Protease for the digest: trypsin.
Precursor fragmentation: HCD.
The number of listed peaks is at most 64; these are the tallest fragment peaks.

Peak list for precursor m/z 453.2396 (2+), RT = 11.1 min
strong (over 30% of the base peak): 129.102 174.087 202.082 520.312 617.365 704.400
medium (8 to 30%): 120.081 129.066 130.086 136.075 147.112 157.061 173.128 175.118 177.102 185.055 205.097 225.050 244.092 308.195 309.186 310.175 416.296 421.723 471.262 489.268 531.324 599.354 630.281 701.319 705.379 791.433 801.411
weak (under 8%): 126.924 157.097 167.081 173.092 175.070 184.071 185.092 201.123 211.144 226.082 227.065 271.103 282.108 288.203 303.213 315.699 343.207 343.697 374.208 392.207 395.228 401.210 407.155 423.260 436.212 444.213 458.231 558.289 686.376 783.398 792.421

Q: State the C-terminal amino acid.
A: K, that is, lysine.

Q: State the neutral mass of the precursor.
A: By the relation M = (m/z − 1.00728) × 2, M is 904.465 Da.

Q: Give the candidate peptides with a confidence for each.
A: NSSPPLYK - 0.99

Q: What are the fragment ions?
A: 617.365 = y5, 520.312 = y4, 202.082 = b2, 704.400 = y6, 129.102 = y1-H2O, 174.087 = a2, 309.186 = y5++, 147.112 = y1, 157.061 = int(SS-H2O), 310.175 = y2, 791.433 = y7, 130.086 = y1-NH3, 136.075 = Y immonium, 308.195 = int(PPL), 185.055 = b2-NH3, 471.262 = int(PPLY), 395.228 = int(SPPL), 343.697 = y6-H2O++, 184.071 = b2-H2O, 271.103 = b3-H2O, 423.260 = y3, 157.097 = int(SP-CO), 167.081 = int(SP-H2O), 185.092 = int(SP), 175.070 = int(SS), 374.208 = int(PLY), 211.144 = int(PL)

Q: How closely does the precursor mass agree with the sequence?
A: The mass error is -0.9 ppm, as the calculated m/z is 453.2400.

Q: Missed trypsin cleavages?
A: There are none.

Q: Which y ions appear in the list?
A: y1, y2, y3, y4, y5, y6 and y7.